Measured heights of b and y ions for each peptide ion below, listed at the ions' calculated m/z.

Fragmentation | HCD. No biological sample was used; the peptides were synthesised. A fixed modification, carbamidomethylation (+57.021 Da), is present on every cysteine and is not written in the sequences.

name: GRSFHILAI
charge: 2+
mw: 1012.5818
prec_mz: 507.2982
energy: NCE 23
mz: [132.10, 203.14, 293.15, 316.22, 349.69, 406.23, 429.31, 441.75, 585.29, 698.37, 811.46]
abundance: [30, 8, 9, 5, 40, 67, 4, 100, 16, 20, 12]
assignment: ["y1", "y2", "b5^2+", "y3", "b6^2+", "b7^2+", "y4", "b8^2+", "b5", "b6", "b7"]

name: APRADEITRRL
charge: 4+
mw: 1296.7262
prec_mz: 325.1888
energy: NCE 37
mz: [132.10, 163.10, 169.10, 222.66, 273.18, 288.20, 325.20, 329.72, 377.22, 394.24, 409.57, 451.76, 487.27, 545.35]
abundance: [20, 3, 7, 6, 100, 26, 32, 45, 19, 75, 48, 7, 47, 7]
assignment: ["y1", "b3^2+", "b2", "y3^2+", "y4^2+", "y2", "b3", "y5^2+", "y9^3+", "y6^2+", "y10^3+", "y7^2+", "y8^2+", "y4"]

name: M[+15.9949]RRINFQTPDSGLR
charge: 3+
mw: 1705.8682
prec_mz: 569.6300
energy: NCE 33
mz: [175.12, 230.63, 322.67, 344.19, 373.20, 417.72, 432.26, 532.28, 547.28, 638.32, 644.34, 702.37, 710.34, 745.38, 766.89, 873.44]
abundance: [58, 3, 22, 3, 4, 9, 100, 10, 13, 50, 64, 8, 22, 21, 6, 4]
assignment: ["y1", "b3^2+", "y6^2+", "b5^2+", "y7^2+", "b6^2+", "y4", "b8^2+", "y5", "b10^2+", "y6", "y12^2+", "b12^2+", "y7", "b13^2+", "y8"]

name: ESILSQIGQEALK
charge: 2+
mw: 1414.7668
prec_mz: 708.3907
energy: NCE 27
mz: [147.11, 217.08, 260.20, 330.17, 331.23, 443.25, 443.75, 460.28, 487.27, 530.28, 543.81, 588.34, 600.35, 643.87, 645.36, 658.34, 758.44, 771.42, 828.45, 886.50, 956.50, 973.53, 1085.55, 1086.62, 1156.58, 1199.70, 1269.67]
abundance: [8, 12, 6, 35, 7, 10, 2, 8, 3, 3, 7, 5, 6, 1, 73, 6, 43, 6, 1, 28, 7, 100, 1, 40, 1, 3, 1]
assignment: ["y1", "b2", "y2", "b3", "y3", "b4", "y8^2+", "y4", "y9^2+", "b5", "y10^2+", "y5", "y11^2+", "y12^2+", "y6", "b6", "y7", "b7", "b8", "y8", "b9", "y9", "b10", "y10", "b11", "y11", "b12"]